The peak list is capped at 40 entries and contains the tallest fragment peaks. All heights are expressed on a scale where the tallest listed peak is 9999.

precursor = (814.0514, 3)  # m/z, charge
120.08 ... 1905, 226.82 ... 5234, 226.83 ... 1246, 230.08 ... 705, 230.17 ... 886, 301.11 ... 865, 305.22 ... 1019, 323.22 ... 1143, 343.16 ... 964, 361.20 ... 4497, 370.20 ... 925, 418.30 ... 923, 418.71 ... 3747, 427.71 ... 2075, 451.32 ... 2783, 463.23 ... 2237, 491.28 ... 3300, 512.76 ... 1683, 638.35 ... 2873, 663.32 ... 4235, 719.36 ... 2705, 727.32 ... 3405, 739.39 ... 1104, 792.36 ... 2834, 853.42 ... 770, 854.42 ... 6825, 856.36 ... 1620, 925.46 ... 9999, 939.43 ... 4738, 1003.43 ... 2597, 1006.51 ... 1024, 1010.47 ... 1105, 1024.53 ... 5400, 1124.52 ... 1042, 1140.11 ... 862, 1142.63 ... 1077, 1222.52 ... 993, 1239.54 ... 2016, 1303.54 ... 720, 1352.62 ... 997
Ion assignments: 727.32 is y7, 856.36 is y8 +E, 1003.43 is y9 +F, 1303.54 is y12 +DNA, 491.28 is b2 +[TMTpro]-AD, 638.35 is b3 +F, 739.39 is b4 +T, 854.42 is b5 +D, 925.46 is b6 +A, 1024.53 is b7 +V, 663.32 is y7-CH4SO, 792.36 is y8-CH4SO, 939.43 is y9-CH4SO, 1010.47 is y10-CH4SO, 1124.52 is y11-CH4SO, 1239.54 is y12-CH4SO, 1352.62 is y13-CH4SO, 1006.51 is b7-H2O, 230.08 is internal DN, 301.11 is internal DNA, 343.16 is internal IDN, 120.08 is imm F, 305.22 is intact tag
Peptide: [TMTpro]-ADFTDAVIDNAFEGGYM[Oxidation]AGR (prob. 99%)
Modifications: a TMTpro tag on the N-terminus and oxidation on M17 | Theoretical neutral mass: 2439.1337 Da | Mass error: -0.6 ppm | Backbone bonds with an ion: 10 of 19 | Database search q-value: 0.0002 | Observed mass: 2439.132 Da

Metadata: The digest was prepared with trypsin. MS/MS acquired on Orbitrap Fusion Lumos.